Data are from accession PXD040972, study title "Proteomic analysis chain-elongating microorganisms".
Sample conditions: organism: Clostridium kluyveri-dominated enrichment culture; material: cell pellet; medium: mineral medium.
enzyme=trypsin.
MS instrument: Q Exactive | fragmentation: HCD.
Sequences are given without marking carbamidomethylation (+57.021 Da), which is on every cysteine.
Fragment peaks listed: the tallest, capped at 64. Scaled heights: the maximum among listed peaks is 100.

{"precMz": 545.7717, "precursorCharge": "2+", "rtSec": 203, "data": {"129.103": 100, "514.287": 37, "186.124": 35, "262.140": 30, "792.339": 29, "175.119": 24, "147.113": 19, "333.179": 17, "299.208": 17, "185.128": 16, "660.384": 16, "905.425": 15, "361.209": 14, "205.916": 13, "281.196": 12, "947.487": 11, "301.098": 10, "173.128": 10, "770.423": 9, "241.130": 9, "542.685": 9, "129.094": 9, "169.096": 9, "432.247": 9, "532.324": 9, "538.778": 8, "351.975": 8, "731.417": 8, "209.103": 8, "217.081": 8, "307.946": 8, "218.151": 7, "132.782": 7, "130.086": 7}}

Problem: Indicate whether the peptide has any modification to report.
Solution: Modifications to report: none.

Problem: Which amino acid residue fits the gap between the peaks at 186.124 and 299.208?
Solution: It works out to 113.084, which fits leucine or isoleucine (L/I) (residue mass 113.084).

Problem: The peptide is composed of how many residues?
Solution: Length: 10 residues.

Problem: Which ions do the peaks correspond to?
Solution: y1 = 147.113; y2 = 262.140; y3 = 333.179; y7 = 792.339; y8 = 905.425; b2 = 186.124; b3 = 299.208; y1-H2O = 129.103; y1-NH3 = 130.086; b2-NH3 = 169.096; b3-H2O = 281.196

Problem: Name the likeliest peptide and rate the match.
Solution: GKISQEDADK (confident, 99%)